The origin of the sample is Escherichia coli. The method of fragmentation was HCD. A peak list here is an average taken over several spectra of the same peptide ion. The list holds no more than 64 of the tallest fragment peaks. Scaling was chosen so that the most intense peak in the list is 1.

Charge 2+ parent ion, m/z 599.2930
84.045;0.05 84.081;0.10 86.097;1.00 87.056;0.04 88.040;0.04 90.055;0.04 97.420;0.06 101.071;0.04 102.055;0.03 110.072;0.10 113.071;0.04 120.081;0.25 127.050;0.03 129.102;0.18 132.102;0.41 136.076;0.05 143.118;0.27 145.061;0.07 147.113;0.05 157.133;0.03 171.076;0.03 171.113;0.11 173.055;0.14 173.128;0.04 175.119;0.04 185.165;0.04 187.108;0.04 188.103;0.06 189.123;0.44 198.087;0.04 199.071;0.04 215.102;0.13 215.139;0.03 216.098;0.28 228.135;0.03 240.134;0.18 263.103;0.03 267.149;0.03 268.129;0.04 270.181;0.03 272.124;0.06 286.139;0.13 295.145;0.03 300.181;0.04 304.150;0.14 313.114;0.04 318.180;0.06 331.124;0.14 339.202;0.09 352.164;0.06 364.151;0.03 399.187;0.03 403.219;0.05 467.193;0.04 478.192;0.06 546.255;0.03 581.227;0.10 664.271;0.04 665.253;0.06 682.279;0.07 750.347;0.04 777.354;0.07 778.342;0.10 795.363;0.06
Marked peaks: 86.097 -> imm(L/I), 189.123 -> y2, 132.102 -> y1, 216.098 -> b2, 120.081 -> imm(F), 173.055 -> int. DG, 304.150 -> y3, 331.124 -> b3, 215.102 -> int. VD, 286.139 -> y3-H2O, 171.113 -> y2-H2O, 778.342 -> b7-NH3, 682.279 -> b6, 145.061 -> int. DG-CO, 777.354 -> b7-H2O, 478.192 -> b4, 188.103 -> a2, 352.164 -> int. FFG, 272.124 -> int. VDG, 665.253 -> b6-NH3, 795.363 -> b7, 318.180 -> int. FGL, 403.219 -> y4, 313.114 -> b3-H2O, 87.056 -> a1, 88.040 -> imm(D), 187.108 -> int. VD-CO, 198.087 -> b2-H2O, 664.271 -> b6-H2O, 467.193 -> int. DFFG, 199.071 -> b2-NH3, 263.103 -> int. DF, 267.149 -> int. FF-CO, 270.181 -> int. GLV, 364.151 -> int. TDF, 295.145 -> int. FF
Ranking:
1. NTDFFGLVDGL (firm, 99%)
Modified residues: none
Theoretical neutral mass: 1196.5714 Da
Explained intensity: 71%
Bond coverage: 8 of 10
Species: Escherichia coli